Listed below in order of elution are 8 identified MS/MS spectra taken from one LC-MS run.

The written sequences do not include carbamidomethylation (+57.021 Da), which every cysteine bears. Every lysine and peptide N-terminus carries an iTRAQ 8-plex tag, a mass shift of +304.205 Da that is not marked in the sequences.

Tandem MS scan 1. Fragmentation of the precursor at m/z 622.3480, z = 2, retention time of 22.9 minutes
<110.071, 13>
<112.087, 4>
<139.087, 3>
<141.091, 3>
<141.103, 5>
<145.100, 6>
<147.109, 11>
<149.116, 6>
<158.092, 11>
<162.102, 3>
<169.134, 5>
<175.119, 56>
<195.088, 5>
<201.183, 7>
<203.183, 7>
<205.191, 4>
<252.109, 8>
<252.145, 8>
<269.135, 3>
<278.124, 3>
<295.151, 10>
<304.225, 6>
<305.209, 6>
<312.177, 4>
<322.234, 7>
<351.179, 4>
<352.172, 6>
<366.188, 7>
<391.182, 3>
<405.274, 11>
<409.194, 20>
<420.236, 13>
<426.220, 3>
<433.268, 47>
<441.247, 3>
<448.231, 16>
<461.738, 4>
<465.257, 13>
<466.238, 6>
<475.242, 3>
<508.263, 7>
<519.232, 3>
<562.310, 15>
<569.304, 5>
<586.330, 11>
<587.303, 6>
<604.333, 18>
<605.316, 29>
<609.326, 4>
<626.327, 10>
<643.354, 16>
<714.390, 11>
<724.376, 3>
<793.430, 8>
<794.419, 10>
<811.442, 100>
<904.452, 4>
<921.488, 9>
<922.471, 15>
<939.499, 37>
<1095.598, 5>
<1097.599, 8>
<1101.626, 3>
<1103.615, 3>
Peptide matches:
- QPAGPGSGIR [high, 90%]
Formula: C46[13C]7H90N17[15N]O16 | Precursor mass error: -13.9 ppm | Explained intensity: 43% | Bond coverage: 5 of 9 | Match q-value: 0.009 | Protein: Inactive C-alpha-formylglycine-generating enzyme 2 (SUMF2, G1DFY6) | Neutral mass: 1242.681 Da
Annotation: [(175.119, "y1+"), (586.330, "y6+"), (643.354, "y7+"), (714.390, "y8+"), (811.442, "y9+"), (433.268, "b1+"), (158.092, "y1-NH3+"), (569.304, "y6-NH3+"), (626.327, "y7-NH3+"), (793.430, "y9-H2O+"), (794.419, "y9-NH3+"), (405.274, "a1+"), (112.087, "R-NH3 immonium")]

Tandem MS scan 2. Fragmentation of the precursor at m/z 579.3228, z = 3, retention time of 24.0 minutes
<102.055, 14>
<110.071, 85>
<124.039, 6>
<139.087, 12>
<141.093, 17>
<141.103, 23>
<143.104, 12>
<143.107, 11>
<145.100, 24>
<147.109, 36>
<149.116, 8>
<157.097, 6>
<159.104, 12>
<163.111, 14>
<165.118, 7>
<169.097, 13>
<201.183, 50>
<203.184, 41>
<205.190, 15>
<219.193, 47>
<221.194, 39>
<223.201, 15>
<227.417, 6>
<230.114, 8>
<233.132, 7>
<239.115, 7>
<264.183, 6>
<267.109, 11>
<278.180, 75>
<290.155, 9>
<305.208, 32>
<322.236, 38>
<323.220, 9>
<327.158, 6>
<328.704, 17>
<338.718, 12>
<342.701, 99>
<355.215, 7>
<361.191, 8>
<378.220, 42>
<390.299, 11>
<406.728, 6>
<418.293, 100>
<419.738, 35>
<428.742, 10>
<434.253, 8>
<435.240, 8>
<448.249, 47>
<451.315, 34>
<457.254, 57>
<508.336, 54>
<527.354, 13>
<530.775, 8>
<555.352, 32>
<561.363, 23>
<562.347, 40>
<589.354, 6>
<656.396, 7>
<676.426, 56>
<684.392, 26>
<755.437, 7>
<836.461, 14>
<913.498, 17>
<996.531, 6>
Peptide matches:
- IHEATGM[Oxidation]PAGK [very high, 99%]
Formula: C61[13C]14H126N20[15N]2O22S | Precursor mass error: -4.7 ppm | Explained intensity: 63% | Bond coverage: 9 of 10 | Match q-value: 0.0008 | Protein: Splicing factor 3A subunit 1 (SF3A1, A0A452F5T9) | Neutral mass: 1734.947 Da
Annotation: [(451.315, "y1+"), (508.336, "y2+"), (676.426, "y4+"), (338.718, "y4++"), (418.293, "b1+"), (555.352, "b2+"), (278.180, "b2++"), (684.392, "b3+"), (342.701, "b3++"), (755.437, "b4+"), (378.220, "b4++"), (428.742, "b5++"), (913.498, "b6+"), (457.254, "b6++"), (530.775, "b7++"), (561.363, "y3-H2O+"), (562.347, "y3-NH3+"), (419.738, "b5-H2O++"), (448.249, "b6-H2O++"), (996.531, "b7-CH4SO+"), (390.299, "a1+"), (527.354, "a2+"), (656.396, "a3+"), (141.103, "int. PA-CO"), (169.097, "int. PA"), (230.114, "int. ATG"), (267.109, "int. HE"), (102.055, "E immonium"), (110.071, "H immonium")]

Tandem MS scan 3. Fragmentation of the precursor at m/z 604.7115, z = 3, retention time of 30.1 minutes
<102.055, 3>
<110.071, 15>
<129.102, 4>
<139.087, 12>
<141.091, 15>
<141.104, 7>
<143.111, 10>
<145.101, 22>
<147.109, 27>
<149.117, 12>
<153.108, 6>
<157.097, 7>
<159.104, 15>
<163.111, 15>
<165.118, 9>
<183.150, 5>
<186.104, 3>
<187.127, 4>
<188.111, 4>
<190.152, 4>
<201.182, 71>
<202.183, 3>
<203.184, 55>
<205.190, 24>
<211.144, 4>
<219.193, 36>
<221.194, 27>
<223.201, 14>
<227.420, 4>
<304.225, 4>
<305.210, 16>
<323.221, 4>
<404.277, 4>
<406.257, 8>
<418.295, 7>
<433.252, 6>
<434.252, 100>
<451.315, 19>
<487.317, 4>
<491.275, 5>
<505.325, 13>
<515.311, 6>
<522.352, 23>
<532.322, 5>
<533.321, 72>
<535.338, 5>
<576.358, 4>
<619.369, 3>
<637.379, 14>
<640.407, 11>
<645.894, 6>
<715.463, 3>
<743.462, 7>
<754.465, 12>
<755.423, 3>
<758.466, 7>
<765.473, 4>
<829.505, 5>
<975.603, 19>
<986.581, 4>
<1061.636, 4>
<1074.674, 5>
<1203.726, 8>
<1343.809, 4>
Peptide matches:
- EVPLKDAK [very high, 99%]
Formula: C61[13C]21H142N19[15N]3O22 | Precursor mass error: -8.7 ppm | Explained intensity: 38% | Bond coverage: 6 of 7 | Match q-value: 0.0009 | Neutral mass: 1811.113 Da
Annotation: [(451.315, "y1+"), (522.352, "y2+"), (637.379, "y3+"), (535.338, "y4++"), (640.407, "y6++"), (434.252, "b1+"), (533.321, "b2+"), (743.462, "b4+"), (645.894, "b6++"), (619.369, "y3-H2O+"), (515.311, "b2-H2O+"), (1343.809, "b7-H2O+"), (406.257, "a1+"), (505.325, "a2+"), (715.463, "a4+"), (758.466, "int. PLKD"), (829.505, "int. PLKDA"), (102.055, "E immonium"), (305.210, "whole tag")]

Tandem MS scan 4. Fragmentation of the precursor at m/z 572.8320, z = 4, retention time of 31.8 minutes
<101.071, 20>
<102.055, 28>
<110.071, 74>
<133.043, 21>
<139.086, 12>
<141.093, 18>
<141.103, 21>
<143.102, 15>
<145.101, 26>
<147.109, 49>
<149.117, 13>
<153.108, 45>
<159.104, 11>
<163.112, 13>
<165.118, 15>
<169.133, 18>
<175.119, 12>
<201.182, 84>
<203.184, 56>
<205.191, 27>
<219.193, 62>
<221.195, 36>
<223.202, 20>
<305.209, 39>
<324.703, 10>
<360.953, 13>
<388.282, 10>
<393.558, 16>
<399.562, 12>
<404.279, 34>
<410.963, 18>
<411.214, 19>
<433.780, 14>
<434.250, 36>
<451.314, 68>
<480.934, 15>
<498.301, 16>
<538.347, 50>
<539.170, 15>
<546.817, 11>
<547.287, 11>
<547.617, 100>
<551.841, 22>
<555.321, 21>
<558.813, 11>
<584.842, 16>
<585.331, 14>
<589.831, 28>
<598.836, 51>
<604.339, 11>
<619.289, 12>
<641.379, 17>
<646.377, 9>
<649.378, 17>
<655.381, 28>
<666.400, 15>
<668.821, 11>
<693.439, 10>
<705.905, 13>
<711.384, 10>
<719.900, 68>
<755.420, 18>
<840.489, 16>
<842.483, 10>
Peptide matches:
- EKENSLEAIQSK [very high, 99%]
Formula: C78[13C]21H170N25[15N]3O32 | Precursor mass error: -7.1 ppm | Explained intensity: 34% | Bond coverage: 11 of 11 | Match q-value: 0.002 | Neutral mass: 2287.299 Da
Annotation: [(451.314, "y1+"), (538.347, "y2+"), (666.400, "y3+"), (434.250, "b1+"), (433.780, "b2++"), (498.301, "b3++"), (555.321, "b4++"), (598.836, "b5++"), (655.381, "b6++"), (719.900, "b7++"), (755.420, "b8++"), (649.378, "y3-NH3+"), (324.703, "y3-H2O++"), (589.831, "b5-H2O++"), (646.377, "b6-H2O++"), (711.384, "b7-NH3++"), (101.071, "Q immonium"), (102.055, "E immonium"), (305.209, "whole tag")]

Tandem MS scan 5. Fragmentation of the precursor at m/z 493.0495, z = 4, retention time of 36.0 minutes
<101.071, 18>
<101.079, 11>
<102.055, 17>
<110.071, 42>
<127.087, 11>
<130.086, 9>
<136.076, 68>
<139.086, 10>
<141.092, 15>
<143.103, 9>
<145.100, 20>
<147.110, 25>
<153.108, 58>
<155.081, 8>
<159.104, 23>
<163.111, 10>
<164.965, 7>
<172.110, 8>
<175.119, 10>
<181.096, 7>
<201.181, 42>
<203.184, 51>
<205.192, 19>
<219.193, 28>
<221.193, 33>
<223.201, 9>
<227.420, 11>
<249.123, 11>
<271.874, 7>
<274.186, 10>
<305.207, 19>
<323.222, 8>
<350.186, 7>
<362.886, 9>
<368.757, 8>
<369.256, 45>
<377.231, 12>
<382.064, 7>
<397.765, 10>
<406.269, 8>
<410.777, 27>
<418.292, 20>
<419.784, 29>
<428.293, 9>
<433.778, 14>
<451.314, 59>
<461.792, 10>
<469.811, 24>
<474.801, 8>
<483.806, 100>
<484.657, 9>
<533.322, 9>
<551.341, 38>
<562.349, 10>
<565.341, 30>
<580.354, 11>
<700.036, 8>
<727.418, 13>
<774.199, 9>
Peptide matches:
- KTQYLFEK [very high, 99%]
Formula: C71[13C]21H149N20[15N]3O23 | Precursor mass error: -6.3 ppm | Explained intensity: 38% | Bond coverage: 7 of 7 | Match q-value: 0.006 | Neutral mass: 1968.169 Da
Annotation: [(451.314, "y1+"), (580.354, "y2+"), (727.418, "y3+"), (369.256, "b1++"), (419.784, "b2++"), (483.806, "b3++"), (565.341, "b4++"), (562.349, "y2-H2O+"), (410.777, "b2-H2O++"), (474.801, "b3-H2O++"), (101.071, "Q immonium"), (102.055, "E immonium"), (136.076, "Y immonium"), (305.207, "whole tag")]

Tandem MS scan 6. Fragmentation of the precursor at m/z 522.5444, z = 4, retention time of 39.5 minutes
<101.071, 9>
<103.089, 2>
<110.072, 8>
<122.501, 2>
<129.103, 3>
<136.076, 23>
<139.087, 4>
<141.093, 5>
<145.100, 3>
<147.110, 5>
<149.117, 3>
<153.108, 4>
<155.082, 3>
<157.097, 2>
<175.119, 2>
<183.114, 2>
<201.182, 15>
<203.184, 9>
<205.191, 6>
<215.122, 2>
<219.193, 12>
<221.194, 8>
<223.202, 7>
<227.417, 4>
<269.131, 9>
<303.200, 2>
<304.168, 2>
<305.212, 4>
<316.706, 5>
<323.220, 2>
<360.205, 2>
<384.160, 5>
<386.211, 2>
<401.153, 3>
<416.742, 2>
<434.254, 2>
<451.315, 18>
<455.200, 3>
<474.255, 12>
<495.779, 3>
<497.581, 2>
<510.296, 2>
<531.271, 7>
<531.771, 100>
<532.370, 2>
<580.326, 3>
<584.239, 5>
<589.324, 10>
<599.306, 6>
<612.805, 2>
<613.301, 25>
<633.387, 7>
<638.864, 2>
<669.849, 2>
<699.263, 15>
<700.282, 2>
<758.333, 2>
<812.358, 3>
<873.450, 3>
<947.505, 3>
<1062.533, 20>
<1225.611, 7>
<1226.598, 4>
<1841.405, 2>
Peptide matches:
- EREIDDYIVQAK [very high, 99%]
Formula: C78[13C]14H151N23[15N]2O29 | Precursor mass error: -1.7 ppm | Explained intensity: 52% | Bond coverage: 8 of 11 | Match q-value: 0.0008 | Protein: Receptor expression-enhancing protein (REEP3, A0A452ER69) | Neutral mass: 2086.148 Da
Annotation: [(451.315, "y1+"), (434.254, "b1+"), (360.205, "b3++"), (416.742, "b4++"), (947.505, "b5+"), (474.255, "b5++"), (1062.533, "b6+"), (531.771, "b6++"), (1225.611, "b7+"), (613.301, "b7++"), (669.849, "b8++"), (633.387, "y3-NH3+"), (101.071, "Q immonium"), (136.076, "Y immonium"), (305.212, "whole tag")]

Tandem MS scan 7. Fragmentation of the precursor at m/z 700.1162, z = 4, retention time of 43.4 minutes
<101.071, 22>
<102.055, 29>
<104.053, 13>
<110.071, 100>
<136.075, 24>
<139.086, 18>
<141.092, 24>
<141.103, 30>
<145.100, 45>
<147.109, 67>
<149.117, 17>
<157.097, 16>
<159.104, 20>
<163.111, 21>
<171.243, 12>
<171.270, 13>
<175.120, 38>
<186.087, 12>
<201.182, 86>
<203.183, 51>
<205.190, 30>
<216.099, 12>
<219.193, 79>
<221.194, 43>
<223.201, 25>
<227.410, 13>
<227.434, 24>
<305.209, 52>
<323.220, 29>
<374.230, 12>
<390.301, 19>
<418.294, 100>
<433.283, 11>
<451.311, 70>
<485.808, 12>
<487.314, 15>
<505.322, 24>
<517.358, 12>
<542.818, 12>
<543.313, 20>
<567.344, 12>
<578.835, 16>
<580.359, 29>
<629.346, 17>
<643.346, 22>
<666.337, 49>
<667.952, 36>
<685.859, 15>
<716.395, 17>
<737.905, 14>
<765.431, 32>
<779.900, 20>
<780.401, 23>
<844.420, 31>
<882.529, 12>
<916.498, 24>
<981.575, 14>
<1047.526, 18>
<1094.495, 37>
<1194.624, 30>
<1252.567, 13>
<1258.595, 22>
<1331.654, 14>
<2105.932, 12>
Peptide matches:
- LSPGGAEMFHVQEM[Oxidation]VVGQEK [very high, 99%]
Formula: C108[13C]14H197N31[15N]2O37S2 | Precursor mass error: -1.5 ppm | Explained intensity: 40% | Bond coverage: 11 of 19 | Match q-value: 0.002 | Neutral mass: 2796.436 Da
Annotation: [(451.311, "y1+"), (580.359, "y2+"), (765.431, "y4+"), (418.294, "b1+"), (505.322, "b2+"), (916.498, "b7+"), (1047.526, "b8+"), (1194.624, "b9+"), (1331.654, "b10+"), (666.337, "b10++"), (779.900, "b12++"), (844.420, "b13++"), (487.314, "b2-H2O+"), (390.301, "a1+"), (186.087, "int. GGA"), (101.071, "Q immonium"), (102.055, "E immonium"), (104.053, "M immonium"), (110.071, "H immonium"), (305.209, "whole tag"), (780.401, "b12++ isotope")]

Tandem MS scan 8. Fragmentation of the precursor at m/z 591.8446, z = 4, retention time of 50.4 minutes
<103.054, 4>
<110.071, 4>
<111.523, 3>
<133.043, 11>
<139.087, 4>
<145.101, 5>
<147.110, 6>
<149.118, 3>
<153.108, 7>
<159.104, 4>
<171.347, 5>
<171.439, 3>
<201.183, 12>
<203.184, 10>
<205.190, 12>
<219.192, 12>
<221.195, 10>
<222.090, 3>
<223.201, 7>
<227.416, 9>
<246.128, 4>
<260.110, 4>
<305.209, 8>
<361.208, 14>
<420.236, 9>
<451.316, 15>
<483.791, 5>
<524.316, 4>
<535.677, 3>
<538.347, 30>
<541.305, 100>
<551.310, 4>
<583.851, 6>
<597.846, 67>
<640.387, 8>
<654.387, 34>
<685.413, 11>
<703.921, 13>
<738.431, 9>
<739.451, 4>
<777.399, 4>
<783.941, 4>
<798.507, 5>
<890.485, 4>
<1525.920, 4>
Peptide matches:
- DNKDLIVCLFSK [very high, 99%]
Formula: C85[13C]21H178N25[15N]3O29S | Precursor mass error: -6.7 ppm | Explained intensity: 61% | Bond coverage: 10 of 11 | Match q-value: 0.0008 | Neutral mass: 2363.349 Da
Annotation: [(451.316, "y1+"), (538.347, "y2+"), (685.413, "y3+"), (420.236, "b1+"), (483.791, "b3++"), (541.305, "b4++"), (597.846, "b5++"), (654.387, "b6++"), (703.921, "b7++"), (783.941, "b8++"), (133.043, "C(cam) immonium"), (305.209, "whole tag")]

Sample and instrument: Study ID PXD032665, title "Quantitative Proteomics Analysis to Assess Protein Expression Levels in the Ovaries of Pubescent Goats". Sample source (organism): Capra hircus. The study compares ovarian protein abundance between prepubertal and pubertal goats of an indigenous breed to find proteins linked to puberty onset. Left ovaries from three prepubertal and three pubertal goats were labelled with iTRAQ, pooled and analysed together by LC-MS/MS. Experimental condition: strain: Anhui white goat; material: ovary; itraq mix: prepubertal and pubertal ovaries. Protease for the digest: trypsin. Instrument for these spectra: Q Exactive HF.